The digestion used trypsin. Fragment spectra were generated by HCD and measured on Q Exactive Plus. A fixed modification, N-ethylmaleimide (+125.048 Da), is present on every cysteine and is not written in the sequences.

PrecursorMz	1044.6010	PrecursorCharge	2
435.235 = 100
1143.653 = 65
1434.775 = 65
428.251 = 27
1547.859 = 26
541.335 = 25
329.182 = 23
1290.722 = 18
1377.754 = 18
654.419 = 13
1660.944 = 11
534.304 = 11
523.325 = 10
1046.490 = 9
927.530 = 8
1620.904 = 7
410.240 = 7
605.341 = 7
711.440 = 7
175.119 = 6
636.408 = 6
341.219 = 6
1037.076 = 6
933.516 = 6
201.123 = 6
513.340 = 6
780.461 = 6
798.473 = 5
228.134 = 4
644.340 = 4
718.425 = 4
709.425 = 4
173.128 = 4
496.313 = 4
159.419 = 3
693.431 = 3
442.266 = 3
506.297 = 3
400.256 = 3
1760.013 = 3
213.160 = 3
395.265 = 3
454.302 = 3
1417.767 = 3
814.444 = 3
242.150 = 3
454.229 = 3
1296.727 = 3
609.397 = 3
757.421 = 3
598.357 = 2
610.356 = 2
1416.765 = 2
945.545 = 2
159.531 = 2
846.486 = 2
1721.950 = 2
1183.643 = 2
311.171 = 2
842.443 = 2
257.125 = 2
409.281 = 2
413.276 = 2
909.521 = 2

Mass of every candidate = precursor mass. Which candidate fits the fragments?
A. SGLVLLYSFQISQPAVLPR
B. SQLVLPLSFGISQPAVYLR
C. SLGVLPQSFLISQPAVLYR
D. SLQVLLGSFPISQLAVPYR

D - SLQVLLGSFPISQLAVPYR.

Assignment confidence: confident
Peaks accounted for: 173.128 [a(2)], 175.119 [y(1)], 201.123 [b(2)], 213.160 [int VL], 228.134 [int QV], 242.150 [int LQ], 311.171 [b(3)-H2O], 329.182 [b(3)], 341.219 [int LQV], 400.256 [a(4)], 410.240 [b(4)-H2O], 428.251 [b(4)], 435.235 [y(3)], 442.266 [int ISQL], 454.302 [int LQVL], 513.340 [a(5)], 523.325 [b(5)-H2O], 534.304 [y(4)], 541.335 [b(5)], 605.341 [y(5)], 610.356 [int PISQLA], 636.408 [b(6)-H2O], 654.419 [b(6)], 693.431 [b(7)-H2O], 711.440 [b(7)], 718.425 [y(6)], 780.461 [b(8)-H2O], 798.473 [b(8)], 846.486 [y(7)], 927.530 [b(9)-H2O], 933.516 [y(8)], 945.545 [b(9)], 1143.653 [y(10)], 1290.722 [y(11)], 1377.754 [y(12)], 1416.765 [y(13)-H2O], 1417.767 [y(13)-H2O isotope], 1434.775 [y(13)], 1547.859 [y(14)], 1660.944 [y(15)], 1760.013 [y(16)]